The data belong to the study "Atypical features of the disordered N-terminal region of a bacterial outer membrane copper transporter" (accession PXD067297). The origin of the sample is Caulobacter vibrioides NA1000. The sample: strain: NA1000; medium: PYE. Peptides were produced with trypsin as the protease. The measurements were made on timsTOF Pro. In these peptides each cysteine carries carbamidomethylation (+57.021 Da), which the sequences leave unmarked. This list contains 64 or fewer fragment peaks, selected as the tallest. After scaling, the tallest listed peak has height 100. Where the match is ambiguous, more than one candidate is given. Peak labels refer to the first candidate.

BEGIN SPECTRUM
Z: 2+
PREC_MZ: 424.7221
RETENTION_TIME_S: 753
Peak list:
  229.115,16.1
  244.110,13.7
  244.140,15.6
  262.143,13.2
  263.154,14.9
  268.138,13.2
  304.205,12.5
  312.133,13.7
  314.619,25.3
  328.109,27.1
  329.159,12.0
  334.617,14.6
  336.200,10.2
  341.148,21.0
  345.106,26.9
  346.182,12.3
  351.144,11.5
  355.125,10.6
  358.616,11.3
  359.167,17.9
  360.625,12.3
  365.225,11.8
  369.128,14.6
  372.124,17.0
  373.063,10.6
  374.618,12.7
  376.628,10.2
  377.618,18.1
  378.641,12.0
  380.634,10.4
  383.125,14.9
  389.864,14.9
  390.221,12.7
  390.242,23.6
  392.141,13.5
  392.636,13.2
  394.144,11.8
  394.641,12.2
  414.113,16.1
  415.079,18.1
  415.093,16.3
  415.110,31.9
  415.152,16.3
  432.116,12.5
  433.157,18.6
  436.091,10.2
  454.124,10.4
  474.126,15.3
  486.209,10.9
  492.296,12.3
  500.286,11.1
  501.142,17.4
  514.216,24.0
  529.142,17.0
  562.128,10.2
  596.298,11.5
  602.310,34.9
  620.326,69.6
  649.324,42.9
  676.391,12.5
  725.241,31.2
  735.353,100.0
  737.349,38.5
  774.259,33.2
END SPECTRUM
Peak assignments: y4 = 390.242, y6 +ET = 620.326, y7 +D = 735.353, b2 +LD = 229.115, y6-H2O = 602.310, y7-H2O++ = 359.167, internal DETS = 433.157
Proposed peptides:
  LDETSVGK [85%]
PTMs: none; Elemental formula: C35H61N9O15; Calculated monoisotopic mass: 847.4287 Da; Mass error: +1.1 ppm; Share of listed intensity explained: 23%; Bonds covered: 3 of 7; Taxon: Caulobacter vibrioides; Observed mass: 847.430 Da